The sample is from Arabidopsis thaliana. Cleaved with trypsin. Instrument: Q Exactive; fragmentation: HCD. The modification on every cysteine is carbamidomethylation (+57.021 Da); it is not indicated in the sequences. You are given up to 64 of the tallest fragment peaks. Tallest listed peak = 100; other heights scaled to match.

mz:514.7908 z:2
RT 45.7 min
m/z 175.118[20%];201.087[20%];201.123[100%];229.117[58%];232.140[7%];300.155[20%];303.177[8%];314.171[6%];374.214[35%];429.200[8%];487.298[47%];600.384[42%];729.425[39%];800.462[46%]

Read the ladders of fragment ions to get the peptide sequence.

Precursor at m/z 514.7908 and 2+, hence neutral mass 1027.567 Da.

y ladder, starting at 19.018 for water plus a proton, read from the C-terminus:
y1 175.118: +156.100 = R
y2 232.140: +57.022 = G
y3 303.177: +71.037 = A
y4 374.214: +71.037 = A
y5 487.298: +113.084 = L/I
y6 600.384: +113.086 = L/I
y7 729.425: +129.041 = E
y8 800.462: +71.037 = A
Spacing between the final y ion and MH+: 228.11 = possibly D + L/I, or E + V, or M + P (order not shown)

b ladder (N-terminus first), start = proton (1.007):
b2 229.117: +228.110 = possibly D + L/I, or E + V, or M + P (order not shown)
b3 300.155: +71.038 = A
b4 429.200: +129.045 = E

These singly charged ions give only part of the sequence: <228.110>AELLAAGR. Leu and Ile weigh the same, so both are written L.

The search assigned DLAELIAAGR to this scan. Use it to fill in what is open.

- DL: calculated 228.111, observed 228.110
Calculated mass 1027.566 Da; observed 1027.567 Da.

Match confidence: 0.99
Fragment assignments:
175.118 y1
201.087 internal AE
201.123 a2
229.117 b2
232.140 y2
300.155 b3
303.177 y3
314.171 internal LAE
374.214 y4
429.200 b4
487.298 y5
600.384 y6
729.425 y7
800.462 y8